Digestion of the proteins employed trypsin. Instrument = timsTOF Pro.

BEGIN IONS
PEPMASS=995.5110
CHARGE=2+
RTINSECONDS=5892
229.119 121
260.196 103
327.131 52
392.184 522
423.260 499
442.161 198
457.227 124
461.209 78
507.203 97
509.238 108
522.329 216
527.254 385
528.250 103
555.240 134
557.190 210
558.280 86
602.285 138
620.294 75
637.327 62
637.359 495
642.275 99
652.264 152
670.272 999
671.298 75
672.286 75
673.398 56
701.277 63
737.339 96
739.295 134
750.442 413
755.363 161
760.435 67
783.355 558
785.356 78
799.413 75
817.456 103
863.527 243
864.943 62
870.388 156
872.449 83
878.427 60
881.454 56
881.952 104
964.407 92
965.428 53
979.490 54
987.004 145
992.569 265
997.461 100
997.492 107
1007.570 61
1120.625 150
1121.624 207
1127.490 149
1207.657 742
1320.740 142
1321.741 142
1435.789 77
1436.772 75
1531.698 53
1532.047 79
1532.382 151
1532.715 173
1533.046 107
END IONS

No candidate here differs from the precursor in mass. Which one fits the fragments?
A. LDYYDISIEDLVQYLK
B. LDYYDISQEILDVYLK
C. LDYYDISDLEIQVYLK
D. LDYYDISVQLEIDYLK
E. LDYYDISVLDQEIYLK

The answer is B.

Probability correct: 99%
Peaks accounted for:
670.272  b5
1207.657  y10
783.355  b6
392.184  b3
423.260  y3
637.359  y5
750.442  y6
527.254  a4
992.569  y8
863.527  y7
522.329  y4
557.190  internal DYYD
1121.624  y9 13C
442.161  internal DYY
755.363  a6
870.388  b7
652.264  b5-H2O
1120.625  y9
1127.490  b9
987.004  precursor-NH3^2
1320.740  y11
1321.741  y11 13C
555.240  b4
229.119  b2
881.952  y14^2 13C
260.196  y2
642.275  a5
872.449  y14-H2O^2
881.454  y14^2